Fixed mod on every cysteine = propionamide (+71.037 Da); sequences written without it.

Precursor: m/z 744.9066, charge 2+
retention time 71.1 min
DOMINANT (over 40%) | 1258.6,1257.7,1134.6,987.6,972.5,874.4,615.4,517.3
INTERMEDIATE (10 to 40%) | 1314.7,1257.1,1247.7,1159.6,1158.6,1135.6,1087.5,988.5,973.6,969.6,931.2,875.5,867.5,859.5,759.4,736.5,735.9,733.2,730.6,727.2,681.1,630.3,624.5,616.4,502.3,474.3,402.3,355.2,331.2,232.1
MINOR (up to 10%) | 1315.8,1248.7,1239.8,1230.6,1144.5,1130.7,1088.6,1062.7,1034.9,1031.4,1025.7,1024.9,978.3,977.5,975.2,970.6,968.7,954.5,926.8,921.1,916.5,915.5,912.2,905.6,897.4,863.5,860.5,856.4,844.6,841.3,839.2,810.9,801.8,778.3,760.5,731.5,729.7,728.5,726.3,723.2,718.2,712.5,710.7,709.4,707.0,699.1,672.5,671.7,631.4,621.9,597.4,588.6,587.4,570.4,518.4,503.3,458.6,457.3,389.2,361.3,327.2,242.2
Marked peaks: {"232.1": "y2 +GR", "331.2": "y3 +V", "402.3": "y4 +A", "517.3": "y5 +D", "630.3": "y6 +I", "759.4": "y7 +E", "874.4": "y8 +D", "987.6": "y9 +I", "1134.6": "y10 +F", "1247.7": "y11 +I", "624.5": "y11^2", "681.1": "y12^2 +I", "242.2": "b3 +GAI", "355.2": "b4 +I", "502.3": "b5 +F", "615.4": "b6 +I", "730.6": "b7 +D", "859.5": "b8 +E", "972.5": "b9 +I", "1087.5": "b10 +D", "1158.6": "b11 +A", "1257.7": "b12 +V", "1314.7": "b13 +G", "856.4": "y8-18", "1230.6": "y11-17", "597.4": "b6-18", "712.5": "b7-18", "954.5": "b9-18", "1239.8": "b12-18", "327.2": "a4", "474.3": "a5", "587.4": "a6", "735.9": "precursor-18^2", "503.3": "b5 isotope", "518.4": "y5 isotope", "616.4": "b6 isotope", "631.4": "y6 isotope", "731.5": "b7 isotope", "760.5": "y7 isotope", "860.5": "b8 isotope", "875.5": "y8 isotope", "973.6": "b9 isotope", "988.5": "y9 isotope", "1088.6": "b10 isotope", "1135.6": "y10 isotope", "1159.6": "b11 isotope", "1248.7": "y11 isotope", "1258.6": "b12 isotope", "1315.8": "b13 isotope"}
Leading candidate: GAIIFIDEIDAVGR 99%
Modifications: none | Bond coverage: 12 of 13 | Measured neutral mass: 1487.799 Da | Order not shown by the fragments: G1-A2

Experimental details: Recorded for this sample: run type: fraction series; organism: Methanosaeta and Candidatus Velamenicoccus archaeovorus (enrichment culture); material: cells; medium: methanogenic medium with limonene as carbon source; extract: 10 000 S pellet (10kS cells); fraction: gel slice 02. Proteins were subjected to digestion with trypsin. How were the spectra acquired? On LTQ Orbitrap Velos, using CID. Fragment masses are of low resolution, good to about 0.5 m/z.